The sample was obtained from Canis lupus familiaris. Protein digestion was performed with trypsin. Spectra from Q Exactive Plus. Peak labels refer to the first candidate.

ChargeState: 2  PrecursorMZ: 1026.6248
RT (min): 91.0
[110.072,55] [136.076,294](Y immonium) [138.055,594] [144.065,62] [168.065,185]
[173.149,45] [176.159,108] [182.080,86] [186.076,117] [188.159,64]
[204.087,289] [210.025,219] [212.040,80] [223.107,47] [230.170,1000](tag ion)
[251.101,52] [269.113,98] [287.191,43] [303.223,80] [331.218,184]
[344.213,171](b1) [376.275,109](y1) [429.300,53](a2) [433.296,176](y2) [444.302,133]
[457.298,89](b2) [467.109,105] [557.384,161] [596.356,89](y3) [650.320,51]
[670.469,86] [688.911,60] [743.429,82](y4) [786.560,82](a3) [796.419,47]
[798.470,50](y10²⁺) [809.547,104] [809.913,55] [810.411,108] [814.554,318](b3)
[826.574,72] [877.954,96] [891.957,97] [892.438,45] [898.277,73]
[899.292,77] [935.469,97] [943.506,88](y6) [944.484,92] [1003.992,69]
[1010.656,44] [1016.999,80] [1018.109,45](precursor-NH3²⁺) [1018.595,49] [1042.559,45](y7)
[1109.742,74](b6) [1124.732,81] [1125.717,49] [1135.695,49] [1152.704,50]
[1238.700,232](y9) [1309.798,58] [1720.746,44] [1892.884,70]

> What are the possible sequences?
[TMT6plex]-NLK[TMT6plex]PVVAEFYGK[TMT6plex] (prob. 0.99)

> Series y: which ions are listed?
y1, y2, y3, y4, y6, y7, y9 and y10.

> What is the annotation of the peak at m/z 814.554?
Identity of m/z 814.554: b3 - the first 3 residues (NLK), charge 1+.

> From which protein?
Serotransferrin (INHCA, A0A8C0TKF4), residues 146 to 157; the same sequence is also encoded elsewhere (other genes: 1).

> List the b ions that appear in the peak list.
b1, b2, b3 and b6.